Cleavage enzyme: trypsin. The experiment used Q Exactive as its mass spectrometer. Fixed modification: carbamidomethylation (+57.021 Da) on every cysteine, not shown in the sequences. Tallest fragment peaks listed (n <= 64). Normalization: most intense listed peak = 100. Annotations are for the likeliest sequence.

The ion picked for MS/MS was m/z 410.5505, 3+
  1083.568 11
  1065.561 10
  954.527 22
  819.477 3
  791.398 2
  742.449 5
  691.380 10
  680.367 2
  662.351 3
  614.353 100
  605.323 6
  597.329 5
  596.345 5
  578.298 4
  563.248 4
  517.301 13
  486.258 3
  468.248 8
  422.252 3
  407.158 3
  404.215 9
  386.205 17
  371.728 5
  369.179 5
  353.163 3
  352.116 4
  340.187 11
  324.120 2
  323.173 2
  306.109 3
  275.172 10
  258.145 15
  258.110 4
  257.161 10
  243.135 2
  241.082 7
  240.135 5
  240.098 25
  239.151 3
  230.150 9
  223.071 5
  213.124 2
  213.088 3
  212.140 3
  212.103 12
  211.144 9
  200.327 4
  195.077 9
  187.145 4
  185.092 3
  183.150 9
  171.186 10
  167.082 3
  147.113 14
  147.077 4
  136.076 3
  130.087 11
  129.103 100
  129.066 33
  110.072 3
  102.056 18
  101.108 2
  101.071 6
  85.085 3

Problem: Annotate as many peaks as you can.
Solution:
147.113 → y1 +K
275.172 → y2 +Q
404.215 → y3 +E
517.301 → y4 +L
614.353 → y5 +P
742.449 → y6 +K
371.728 → y6²⁺
422.252 → y7²⁺ +T
258.110 → b2 +EQ
129.103 → y1-H2O
130.087 → y1-NH3
257.161 → y2-H2O
258.145 → y2-NH3
386.205 → y3-H2O
596.345 → y5-H2O
597.329 → y5-NH3
954.527 → y8-H2O
1083.568 → y9-NH3
240.098 → b2-H2O
241.082 → b2-NH3
102.056 → a1
183.150 → int. PL-CO
211.144 → int. PL
212.140 → int. TK-H2O
230.150 → int. TK
243.135 → int. LE
340.187 → int. PLE
468.248 → int. PLEQ
101.071 → Imm-Q
101.108 → Imm-K

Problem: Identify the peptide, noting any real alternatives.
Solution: EQETKPLEQK (prob. 99%)

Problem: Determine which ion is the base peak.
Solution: m/z 614.353 represents y5, namely the last 5 residues (PLEQK), charge 1+.

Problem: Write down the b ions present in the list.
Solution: b2.